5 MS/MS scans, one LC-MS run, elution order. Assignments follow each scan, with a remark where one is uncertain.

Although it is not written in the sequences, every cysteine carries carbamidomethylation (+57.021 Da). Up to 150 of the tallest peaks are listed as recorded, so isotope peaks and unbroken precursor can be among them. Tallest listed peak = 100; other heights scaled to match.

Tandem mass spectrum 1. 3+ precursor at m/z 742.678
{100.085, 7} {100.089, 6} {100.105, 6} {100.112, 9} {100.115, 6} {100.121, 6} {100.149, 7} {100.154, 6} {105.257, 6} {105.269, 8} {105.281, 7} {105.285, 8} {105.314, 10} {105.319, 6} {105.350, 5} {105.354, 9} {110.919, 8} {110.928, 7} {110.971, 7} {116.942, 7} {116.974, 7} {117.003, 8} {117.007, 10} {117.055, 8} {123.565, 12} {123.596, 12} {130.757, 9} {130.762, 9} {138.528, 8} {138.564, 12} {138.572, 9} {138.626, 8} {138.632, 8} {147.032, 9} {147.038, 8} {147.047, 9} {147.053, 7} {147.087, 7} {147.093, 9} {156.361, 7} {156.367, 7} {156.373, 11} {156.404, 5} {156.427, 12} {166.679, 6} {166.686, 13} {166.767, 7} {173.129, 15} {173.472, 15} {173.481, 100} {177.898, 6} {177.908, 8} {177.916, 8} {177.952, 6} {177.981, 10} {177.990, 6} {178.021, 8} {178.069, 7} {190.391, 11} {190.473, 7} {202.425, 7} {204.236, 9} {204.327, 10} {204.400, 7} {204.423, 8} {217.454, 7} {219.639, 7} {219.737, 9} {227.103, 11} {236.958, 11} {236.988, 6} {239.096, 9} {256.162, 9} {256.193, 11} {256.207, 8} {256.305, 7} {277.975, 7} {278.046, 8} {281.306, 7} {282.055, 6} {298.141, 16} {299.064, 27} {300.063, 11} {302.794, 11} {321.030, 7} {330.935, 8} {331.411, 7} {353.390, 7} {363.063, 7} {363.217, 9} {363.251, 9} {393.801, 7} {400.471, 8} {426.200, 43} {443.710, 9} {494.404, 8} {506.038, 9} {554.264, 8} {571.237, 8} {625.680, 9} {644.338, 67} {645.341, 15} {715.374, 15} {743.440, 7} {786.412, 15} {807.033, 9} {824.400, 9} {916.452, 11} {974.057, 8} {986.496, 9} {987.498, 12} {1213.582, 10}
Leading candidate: SISDGEPAEQPEAEAAPVDASR, weak
Annotation:
a2: 173.13
b6-H2O: 571.24
y6: 644.34
y6 M+1: 645.34
y7: 715.37
y8: 786.41
y10: 986.50
y10 M+1: 987.50

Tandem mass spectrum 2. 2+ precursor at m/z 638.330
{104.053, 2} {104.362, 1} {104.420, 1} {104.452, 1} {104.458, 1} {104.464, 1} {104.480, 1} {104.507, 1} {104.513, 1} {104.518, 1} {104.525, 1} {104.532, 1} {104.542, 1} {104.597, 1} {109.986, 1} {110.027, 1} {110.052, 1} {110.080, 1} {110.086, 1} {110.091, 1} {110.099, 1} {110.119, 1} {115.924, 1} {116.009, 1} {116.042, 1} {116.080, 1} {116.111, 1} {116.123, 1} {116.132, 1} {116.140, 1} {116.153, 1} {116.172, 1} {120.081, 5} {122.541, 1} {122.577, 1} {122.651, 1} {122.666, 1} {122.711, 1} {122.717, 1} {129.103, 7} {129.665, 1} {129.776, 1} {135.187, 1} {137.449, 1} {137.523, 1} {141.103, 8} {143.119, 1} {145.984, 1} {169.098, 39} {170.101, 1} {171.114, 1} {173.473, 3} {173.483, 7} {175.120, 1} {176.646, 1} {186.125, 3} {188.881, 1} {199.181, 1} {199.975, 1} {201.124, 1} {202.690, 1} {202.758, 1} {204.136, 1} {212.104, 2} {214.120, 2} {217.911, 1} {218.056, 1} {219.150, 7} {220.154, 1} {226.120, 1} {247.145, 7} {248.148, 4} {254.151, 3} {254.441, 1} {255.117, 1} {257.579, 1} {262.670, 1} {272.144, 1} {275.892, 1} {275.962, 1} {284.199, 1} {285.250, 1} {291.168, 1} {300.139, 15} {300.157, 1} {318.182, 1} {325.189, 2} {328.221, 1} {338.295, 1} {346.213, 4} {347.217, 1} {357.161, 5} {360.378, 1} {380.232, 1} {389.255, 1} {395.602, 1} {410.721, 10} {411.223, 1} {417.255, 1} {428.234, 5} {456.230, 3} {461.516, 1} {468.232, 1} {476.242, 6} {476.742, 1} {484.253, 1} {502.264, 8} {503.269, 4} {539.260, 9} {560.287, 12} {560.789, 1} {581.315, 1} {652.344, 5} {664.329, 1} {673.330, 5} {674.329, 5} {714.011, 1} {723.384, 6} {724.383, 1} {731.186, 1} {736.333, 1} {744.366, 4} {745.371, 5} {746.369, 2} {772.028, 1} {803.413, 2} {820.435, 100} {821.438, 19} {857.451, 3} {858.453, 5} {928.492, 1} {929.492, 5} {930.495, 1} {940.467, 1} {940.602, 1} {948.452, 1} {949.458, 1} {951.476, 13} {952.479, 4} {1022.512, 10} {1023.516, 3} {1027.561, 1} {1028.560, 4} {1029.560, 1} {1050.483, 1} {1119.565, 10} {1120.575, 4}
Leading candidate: GVPAMPAIGSGYR, very strong
Annotation:
imm. M: 104.05
a2: 129.10
int. PA-CO: 141.10
int. IG-CO: 143.12
int. PA: 169.10
int. PA M+1: 170.10
int. IG: 171.11
y1: 175.12
b3: 254.15
int. PAM: 300.14
b4: 325.19
y8 2+: 410.72
y8 2+ M+1: 411.22
a5: 428.23
b5: 456.23
int. PAMPA: 468.23
y9 2+: 476.24
y9 2+ M+1: 476.74
y5: 539.26
y11 2+: 560.29
y11 2+ M+1: 560.79
int. PAMPAI: 581.32
y6: 652.34
y7: 723.38
y7 M+1: 724.38
y8-NH3: 803.41
y8: 820.44
y8 M+1: 821.44
y9: 951.48
y9 M+1: 952.48
y10: 1022.51
y10 M+1: 1023.52
y11: 1119.57
y11 M+1: 1120.58
Apparently also in the isolation window: FVVALAGNPNSGK/2 at m/z 637.35, with y2 204.14, b2 247.15, y3 291.17, b3 346.21, b4 417.26, y5 502.26, y7 673.33, y8 744.37, y9 857.45, y10 928.49, y11 1027.56

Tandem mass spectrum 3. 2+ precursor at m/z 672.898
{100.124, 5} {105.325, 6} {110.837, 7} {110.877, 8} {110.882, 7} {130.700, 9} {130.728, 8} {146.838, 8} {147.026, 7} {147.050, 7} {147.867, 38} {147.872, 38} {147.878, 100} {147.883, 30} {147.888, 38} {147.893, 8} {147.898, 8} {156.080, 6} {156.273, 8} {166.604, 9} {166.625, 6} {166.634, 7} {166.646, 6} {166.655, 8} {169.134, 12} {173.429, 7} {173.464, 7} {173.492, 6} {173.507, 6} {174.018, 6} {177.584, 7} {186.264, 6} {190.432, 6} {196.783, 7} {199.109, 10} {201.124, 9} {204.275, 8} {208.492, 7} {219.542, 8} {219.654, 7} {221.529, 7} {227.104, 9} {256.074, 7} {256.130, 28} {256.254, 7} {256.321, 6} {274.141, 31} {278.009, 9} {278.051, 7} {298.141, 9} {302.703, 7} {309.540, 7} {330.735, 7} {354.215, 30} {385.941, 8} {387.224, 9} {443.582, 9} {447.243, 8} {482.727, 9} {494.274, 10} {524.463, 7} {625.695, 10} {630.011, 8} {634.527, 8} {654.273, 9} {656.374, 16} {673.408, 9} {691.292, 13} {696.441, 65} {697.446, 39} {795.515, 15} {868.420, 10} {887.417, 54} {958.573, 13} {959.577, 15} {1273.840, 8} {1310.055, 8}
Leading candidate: SSVLYVPAGKPVK, strong
Annotation:
b3-H2O: 256.13
b3: 274.14
b4: 387.22
y7: 696.44
y7 M+1: 697.45
y8: 795.52
y9: 958.57
y9 M+1: 959.58

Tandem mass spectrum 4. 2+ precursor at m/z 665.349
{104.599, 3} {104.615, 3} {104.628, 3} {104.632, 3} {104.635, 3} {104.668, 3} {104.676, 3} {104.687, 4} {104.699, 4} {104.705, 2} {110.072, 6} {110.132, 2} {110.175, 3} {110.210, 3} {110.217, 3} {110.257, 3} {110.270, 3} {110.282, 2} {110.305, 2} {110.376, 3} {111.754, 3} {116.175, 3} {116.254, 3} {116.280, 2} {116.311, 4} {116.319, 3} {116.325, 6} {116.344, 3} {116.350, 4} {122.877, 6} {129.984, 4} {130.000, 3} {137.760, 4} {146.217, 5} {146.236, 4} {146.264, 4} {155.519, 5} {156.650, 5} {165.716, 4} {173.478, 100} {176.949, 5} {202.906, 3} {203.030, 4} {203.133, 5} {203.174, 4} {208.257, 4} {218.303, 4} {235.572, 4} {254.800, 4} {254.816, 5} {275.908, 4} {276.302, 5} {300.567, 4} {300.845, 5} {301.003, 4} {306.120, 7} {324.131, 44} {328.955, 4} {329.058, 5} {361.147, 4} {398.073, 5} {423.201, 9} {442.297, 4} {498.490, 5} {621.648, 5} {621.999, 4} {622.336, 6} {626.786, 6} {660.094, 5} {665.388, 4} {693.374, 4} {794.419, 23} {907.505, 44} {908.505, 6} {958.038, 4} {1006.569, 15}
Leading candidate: GEHVLTAGGLYGR, strong
Annotation:
imm. H: 110.07
b3-H2O: 306.12
b3: 324.13
b4: 423.20
y6: 622.34
y7: 693.37
y8: 794.42
y9: 907.51
y9 M+1: 908.51
y10: 1006.57

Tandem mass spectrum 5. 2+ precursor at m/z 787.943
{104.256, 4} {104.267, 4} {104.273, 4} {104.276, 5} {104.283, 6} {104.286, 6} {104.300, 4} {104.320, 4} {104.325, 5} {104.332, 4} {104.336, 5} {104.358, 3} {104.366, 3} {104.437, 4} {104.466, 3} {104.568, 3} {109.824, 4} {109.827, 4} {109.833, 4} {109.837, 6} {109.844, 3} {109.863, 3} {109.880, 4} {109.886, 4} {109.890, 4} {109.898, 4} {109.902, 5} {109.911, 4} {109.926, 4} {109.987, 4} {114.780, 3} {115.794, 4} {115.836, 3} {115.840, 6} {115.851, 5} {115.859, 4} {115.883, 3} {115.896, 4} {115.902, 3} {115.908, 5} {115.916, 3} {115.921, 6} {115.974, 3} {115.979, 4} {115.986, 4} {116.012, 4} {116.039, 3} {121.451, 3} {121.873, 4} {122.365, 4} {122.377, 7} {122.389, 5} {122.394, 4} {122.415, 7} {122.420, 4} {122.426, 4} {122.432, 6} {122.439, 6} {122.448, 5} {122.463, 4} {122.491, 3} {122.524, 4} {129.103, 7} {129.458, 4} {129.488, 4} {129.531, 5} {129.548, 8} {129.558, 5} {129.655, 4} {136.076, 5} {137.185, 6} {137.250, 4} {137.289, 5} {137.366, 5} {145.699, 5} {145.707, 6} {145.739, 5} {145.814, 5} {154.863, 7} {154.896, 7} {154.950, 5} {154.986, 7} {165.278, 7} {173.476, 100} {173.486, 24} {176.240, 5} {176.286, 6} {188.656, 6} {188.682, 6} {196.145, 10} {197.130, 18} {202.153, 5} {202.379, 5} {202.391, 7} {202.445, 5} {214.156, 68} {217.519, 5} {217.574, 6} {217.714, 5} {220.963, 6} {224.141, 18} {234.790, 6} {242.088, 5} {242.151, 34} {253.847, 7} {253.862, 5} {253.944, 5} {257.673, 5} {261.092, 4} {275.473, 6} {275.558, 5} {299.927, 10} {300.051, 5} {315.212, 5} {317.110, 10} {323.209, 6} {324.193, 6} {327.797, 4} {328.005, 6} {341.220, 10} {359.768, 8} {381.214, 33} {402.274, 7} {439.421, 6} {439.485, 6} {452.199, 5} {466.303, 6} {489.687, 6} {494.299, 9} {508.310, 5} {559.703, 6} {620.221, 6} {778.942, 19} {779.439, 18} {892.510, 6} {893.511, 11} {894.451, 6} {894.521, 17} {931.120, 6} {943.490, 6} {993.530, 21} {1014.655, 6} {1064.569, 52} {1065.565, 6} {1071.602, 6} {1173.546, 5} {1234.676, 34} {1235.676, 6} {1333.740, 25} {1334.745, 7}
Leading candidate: QIVGLAVDYVDAIAK, strong
Annotation:
y1-H2O: 129.10
imm. Y: 136.08
a2: 214.16
b2-H2O: 224.14
b2: 242.15
b3-H2O: 323.21
b3-NH3: 324.19
b3: 341.22
b4-NH3: 381.21
y4: 402.27
b5-NH3: 494.30
prec-H2O 2+: 778.94
prec-H2O 2+ M+1: 779.44
y9: 993.53
y10: 1064.57
y10 M+1: 1065.57
y12: 1234.68
y12 M+1: 1235.68
y13: 1333.74
y13 M+1: 1334.75

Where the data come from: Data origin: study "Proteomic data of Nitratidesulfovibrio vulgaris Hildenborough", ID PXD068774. Sample: Nitratidesulfovibrio vulgaris str. Hildenborough. Cell pellets freeze-thaw lysed, deoxycholate, DTT/IAA, in-solution trypsin digestion, BSA spike, C18 ziptip desalting; nanoLC C18 120-min gradient, Orbitrap Fusion positive mode, CID MS2 in ion trap, label-free. Recorded for this sample: strain: Hildenborough DSM 644; material: whole cell pellet; treatment: no sulfamethoxazole; dose: 0 µM; medium: hydrogen, acetate, sulfate; time: day 31, late stationary phase; extract: tryptic digest of crude extract. Digest: trypsin. Fragmentation by HCD; spectra measured on Orbitrap Fusion.